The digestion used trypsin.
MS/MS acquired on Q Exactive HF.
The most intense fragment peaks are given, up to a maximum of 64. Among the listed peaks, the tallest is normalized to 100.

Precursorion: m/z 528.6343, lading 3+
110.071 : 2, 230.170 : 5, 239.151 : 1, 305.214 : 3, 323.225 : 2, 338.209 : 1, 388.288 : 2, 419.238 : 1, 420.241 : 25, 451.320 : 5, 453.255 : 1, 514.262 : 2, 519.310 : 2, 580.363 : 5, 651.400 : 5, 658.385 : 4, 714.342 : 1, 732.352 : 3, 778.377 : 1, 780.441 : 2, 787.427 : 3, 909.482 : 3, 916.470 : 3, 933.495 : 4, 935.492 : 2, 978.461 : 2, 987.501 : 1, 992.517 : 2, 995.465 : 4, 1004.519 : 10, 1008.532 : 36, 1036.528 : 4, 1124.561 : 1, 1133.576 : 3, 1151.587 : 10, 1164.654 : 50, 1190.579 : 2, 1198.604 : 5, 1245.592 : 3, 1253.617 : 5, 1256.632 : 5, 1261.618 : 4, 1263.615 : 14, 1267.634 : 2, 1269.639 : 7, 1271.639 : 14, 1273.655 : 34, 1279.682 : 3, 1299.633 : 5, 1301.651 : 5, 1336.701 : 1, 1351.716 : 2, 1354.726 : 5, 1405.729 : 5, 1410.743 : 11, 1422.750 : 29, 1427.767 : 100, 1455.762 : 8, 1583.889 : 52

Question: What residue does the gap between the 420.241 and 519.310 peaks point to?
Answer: It works out to 99.069, which fits valine (V) (residue mass 99.068).

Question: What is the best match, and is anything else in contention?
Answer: (tmtpro)-DVREEAEK(tmtpro)
Confidence: 0.99

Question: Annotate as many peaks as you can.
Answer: precursor 1583.889, y7 1164.654, b1 420.241, y1 451.320, y2 580.363, y3 651.400, b5 933.495, b3-NH3 658.385, b7 1133.576, tag ion 305.214, b4-NH3 787.427, y5 909.482, b5-NH3 916.470, b2 519.310, y4 780.441, VREE internal 514.262, b3 2+ 338.209, b6-NH3 987.501